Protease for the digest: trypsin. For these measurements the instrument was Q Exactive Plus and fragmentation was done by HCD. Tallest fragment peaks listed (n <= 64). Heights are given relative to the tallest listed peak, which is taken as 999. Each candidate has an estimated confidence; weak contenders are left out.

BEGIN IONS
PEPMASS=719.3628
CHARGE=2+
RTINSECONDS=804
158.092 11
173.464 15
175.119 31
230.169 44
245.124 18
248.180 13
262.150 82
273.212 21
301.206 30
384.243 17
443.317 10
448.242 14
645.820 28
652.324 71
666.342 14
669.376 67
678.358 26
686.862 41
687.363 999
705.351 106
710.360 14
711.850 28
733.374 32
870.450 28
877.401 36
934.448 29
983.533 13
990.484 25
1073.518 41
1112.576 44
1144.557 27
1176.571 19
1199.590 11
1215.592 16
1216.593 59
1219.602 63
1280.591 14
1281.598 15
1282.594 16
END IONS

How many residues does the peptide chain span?
11 residues in total.

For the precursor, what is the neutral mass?
Take the m/z, subtract 1.00728, multiply what remains by 2, and you get 1436.711 Da.

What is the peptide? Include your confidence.
[TMT6plex]-AM[Oxidation]LGDSNLESR, very strong, 99%

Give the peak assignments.
175.119 (y1 +R), 262.150 (y2 +S), 705.351 (y6), 877.401 (y8 +GD), 990.484 (y9 +L), 301.206 (b1 +[TMT6plex]-A), 448.242 (b2 +M[Oxidation]), 733.374 (b5 +LGD), 934.448 (b7 +SN), 1176.571 (b9 +LE), 158.092 (y1-NH3), 245.124 (y2-NH3), 1073.518 (y10-CH4SO), 384.243 (b2-CH4SO), 669.376 (b5-CH4SO), 870.450 (b7-CH4SO), 983.533 (b8-CH4SO), 1112.576 (b9-CH4SO), 273.212 (a1), 687.363 (prec-CH4SO++), 710.360 (prec-H2O++), 230.169 (intact tag)

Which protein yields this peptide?
Nicotinate-nucleotide pyrophosphorylase [carboxylating] (CTHT_0014810, G0S1U1, Chaetomium thermophilum), residues 488 to 498.

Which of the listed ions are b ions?
b1, b2, b5, b7 and b9.

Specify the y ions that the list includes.
y1, y2, y6, y8 and y9.

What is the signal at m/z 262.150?
The annotation at m/z 262.150 is y2, which stands for the last 2 residues (SR), charge 1+.